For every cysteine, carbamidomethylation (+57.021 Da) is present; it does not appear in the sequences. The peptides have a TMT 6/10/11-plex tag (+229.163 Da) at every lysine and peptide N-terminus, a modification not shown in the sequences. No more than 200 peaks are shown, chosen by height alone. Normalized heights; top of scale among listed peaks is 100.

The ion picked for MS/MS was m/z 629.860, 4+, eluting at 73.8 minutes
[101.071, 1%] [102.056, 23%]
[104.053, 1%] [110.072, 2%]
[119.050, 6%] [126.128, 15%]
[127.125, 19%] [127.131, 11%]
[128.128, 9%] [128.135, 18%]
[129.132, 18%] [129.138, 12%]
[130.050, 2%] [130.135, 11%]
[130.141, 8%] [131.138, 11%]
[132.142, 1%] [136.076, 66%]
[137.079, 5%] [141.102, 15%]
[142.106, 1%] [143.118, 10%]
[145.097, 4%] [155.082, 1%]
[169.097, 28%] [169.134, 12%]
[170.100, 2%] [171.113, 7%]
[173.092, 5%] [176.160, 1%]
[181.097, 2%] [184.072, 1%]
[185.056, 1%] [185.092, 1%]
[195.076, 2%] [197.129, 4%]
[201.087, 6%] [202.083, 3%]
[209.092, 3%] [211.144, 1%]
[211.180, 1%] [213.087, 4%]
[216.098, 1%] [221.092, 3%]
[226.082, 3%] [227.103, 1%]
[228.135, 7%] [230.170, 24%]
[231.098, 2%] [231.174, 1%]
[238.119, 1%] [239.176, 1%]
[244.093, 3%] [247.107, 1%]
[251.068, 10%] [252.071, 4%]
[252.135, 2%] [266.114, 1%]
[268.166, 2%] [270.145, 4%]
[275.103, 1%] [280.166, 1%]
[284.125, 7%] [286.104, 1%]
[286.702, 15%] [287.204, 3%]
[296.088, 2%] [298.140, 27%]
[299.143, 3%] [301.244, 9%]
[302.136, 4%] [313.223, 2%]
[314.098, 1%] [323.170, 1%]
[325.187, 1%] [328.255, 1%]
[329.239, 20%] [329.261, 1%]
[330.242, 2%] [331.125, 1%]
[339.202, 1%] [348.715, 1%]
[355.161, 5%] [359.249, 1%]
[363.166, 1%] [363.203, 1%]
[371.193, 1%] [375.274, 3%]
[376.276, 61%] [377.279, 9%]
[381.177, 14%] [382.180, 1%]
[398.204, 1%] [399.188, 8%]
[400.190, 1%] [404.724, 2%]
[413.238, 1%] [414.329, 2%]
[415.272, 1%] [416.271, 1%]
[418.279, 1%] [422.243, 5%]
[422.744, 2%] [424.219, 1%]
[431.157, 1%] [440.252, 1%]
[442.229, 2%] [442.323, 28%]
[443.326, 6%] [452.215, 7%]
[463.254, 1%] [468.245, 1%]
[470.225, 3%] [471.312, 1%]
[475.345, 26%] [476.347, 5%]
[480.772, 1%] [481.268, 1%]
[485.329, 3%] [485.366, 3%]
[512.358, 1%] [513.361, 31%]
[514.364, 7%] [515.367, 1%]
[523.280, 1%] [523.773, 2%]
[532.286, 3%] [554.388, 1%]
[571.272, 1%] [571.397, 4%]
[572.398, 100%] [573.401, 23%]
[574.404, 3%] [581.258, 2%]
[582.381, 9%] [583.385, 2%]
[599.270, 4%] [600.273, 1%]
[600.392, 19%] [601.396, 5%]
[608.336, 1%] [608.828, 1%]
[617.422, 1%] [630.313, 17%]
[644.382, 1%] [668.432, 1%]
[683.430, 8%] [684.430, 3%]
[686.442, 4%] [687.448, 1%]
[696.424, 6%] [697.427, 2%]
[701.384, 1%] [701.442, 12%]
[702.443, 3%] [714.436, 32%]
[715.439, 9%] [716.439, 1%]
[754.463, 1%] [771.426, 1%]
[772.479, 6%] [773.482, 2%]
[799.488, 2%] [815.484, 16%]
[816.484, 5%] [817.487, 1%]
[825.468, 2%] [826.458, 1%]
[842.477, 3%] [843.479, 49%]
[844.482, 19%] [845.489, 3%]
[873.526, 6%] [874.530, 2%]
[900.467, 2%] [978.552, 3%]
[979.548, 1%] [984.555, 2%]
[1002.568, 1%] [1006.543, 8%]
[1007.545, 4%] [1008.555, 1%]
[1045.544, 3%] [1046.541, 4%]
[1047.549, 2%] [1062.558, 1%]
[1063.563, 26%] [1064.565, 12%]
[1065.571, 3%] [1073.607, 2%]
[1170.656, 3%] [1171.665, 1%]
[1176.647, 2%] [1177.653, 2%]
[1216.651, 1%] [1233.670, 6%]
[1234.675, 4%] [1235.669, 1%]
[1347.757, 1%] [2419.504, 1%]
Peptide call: VLASNEYGIGLPAETAEPVK (0.99)
Mods: only the fixed ones
Intensity explained: 88%
Observed mass: 2515.411 Da
Residues the ladder does not order: none
Annotated peaks: 376.276 [y1+], 475.345 [y2+], 572.398 [y3+], 286.702 [y3++], 701.442 [y4+], 772.479 [y5+], 873.526 [y6+], 1002.568 [y7+], 1073.607 [y8+], 1170.656 [y9+], 329.239 [b1+], 442.323 [b2+], 513.361 [b3+], 600.392 [b4+], 714.436 [b5+], 843.479 [b6+], 1006.543 [b7+], 1063.563 [b8+], 1176.647 [b9+], 1233.670 [b10+], 359.249 [y1-NH3+], 554.388 [y3-H2O+], 683.430 [y4-H2O+], 754.463 [y5-H2O+], 984.555 [y7-H2O+], 582.381 [b4-H2O+], 696.424 [b5-H2O+], 825.468 [b6-H2O+], 826.458 [b6-NH3+], 1045.544 [b8-H2O+], 1046.541 [b8-NH3+], 1216.651 [b10-NH3+], 301.244 [a1+], 414.329 [a2+], 485.366 [a3+], 686.442 [a5+], 815.484 [a6+], 978.552 [a7+], 141.102 [int(PA-CO)], 143.118 [int(GI-CO)], 145.097 [int(TA-CO)], 155.082 [int(TA-H2O)], 169.097 [int(PA)], 169.134 [int(PV-CO)], 171.113 [int(GI)], 173.092 [int(TA)], 184.072 [int(SN-H2O)], 197.129 [int(PV)], 201.087 [int(AE)], 202.083 [int(SN)], 209.092 [int(EP-H2O)], 211.144 [int(LP)], 213.087 [int(ET-H2O)], 216.098 [int(NE-CO)], 221.092 [int(YG)], 226.082 [int(NE-H2O)], 227.103 [int(EP)], 228.135 [int(GIG)], 231.098 [int(ET)], 244.093 [int(NE)], 268.166 [int(GLP)], 284.125 [int(AET-H2O)], 298.140 [int(PAE)], 302.136 [int(AET)], 331.125 [int(SNE)], 339.202 [int(GLPA)], 399.188 [int(PAET)], 470.225 [int(PAETA)], 599.270 [int(PAETAE)], 102.056 [immonium E], 136.076 [immonium Y], 230.170 [tag ion], 126.128 [reporter], 127.125 [reporter], 127.131 [reporter], 128.128 [reporter], 128.135 [reporter], 129.132 [reporter], 129.138 [reporter], 130.135 [reporter], 130.141 [reporter], 131.138 [reporter], 132.142 [reporter M+1], 137.079 [immonium Y M+1], 142.106 [int(PA-CO) M+1], 170.100 [int(PA) M+1], 231.174 [tag ion M+1], 287.204 [y3++ M+1], 299.143 [int(PAE) M+1], 330.242 [b1+ M+1], 377.279 [y1+ M+1], 400.190 [int(PAET) M+1], 443.326 [b2+ M+1], 476.347 [y2+ M+1], 514.364 [b3+ M+1], 515.367 [b3+ M+2], 573.401 [y3+ M+1], 574.404 [y3+ M+2], 583.385 [b4-H2O+ M+1], 600.273 [int(PAETAE) M+1], 601.396 [b4+ M+1], 684.430 [y4-H2O+ M+1], 687.448 [a5+ M+1], 697.427 [b5-H2O+ M+1], 702.443 [y4+ M+1], 715.439 [b5+ M+1], 716.439 [b5+ M+2], 773.482 [y5+ M+1], 816.484 [a6+ M+1], 817.487 [a6+ M+2], 844.482 [b6+ M+1], 845.489 [b6+ M+2], 874.530 [y6+ M+1], 979.548 [a7+ M+1], 1007.545 [b7+ M+1], 1008.555 [b7+ M+2], 1047.549 [b8-NH3+ M+1], 1064.565 [b8+ M+1], 1065.571 [b8+ M+2], 1171.665 [y9+ M+1], 1177.653 [b9+ M+1], 1234.675 [b10+ M+1], 1235.669 [b10+ M+2]

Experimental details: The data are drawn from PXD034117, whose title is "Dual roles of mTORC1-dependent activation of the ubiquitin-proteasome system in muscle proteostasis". The sample was prepared from Mus musculus. Sample conditions: material: skeletal muscle. Protease for the digest: trypsin. The data come from Q Exactive HF.